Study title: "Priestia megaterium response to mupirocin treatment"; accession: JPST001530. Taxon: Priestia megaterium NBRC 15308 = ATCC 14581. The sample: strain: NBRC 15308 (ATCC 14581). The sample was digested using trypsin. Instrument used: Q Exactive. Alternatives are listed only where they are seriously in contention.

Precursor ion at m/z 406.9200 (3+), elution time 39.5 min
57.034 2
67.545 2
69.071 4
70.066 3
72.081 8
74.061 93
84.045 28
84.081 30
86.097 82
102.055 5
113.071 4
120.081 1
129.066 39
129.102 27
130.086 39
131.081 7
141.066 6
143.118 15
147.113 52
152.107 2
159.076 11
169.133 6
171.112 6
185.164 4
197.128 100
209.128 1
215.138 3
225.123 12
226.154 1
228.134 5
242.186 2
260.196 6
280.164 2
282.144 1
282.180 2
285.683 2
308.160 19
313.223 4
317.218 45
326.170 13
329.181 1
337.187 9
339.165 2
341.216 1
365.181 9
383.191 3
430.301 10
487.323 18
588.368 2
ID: TYIAIVQGIIK (moderate, 80%); TYIALVQGIIK (very weak, 5%)
I/L variants: identical fragment masses.
Measured neutral mass: 1217.738 Da
Fragment matches (best match): {"Imm-V": 72.081, "y1^2+": 74.061, "Imm-Q-NH3": 84.045, "Imm-K-NH3": 84.081, "Imm-L/I": 86.097, "y1-H2O": 129.102, "y1-NH3": 130.086, "y1": 147.113, "y2-H2O": 242.186, "y2": 260.196, "internal IVQ": 341.216, "y4": 430.301}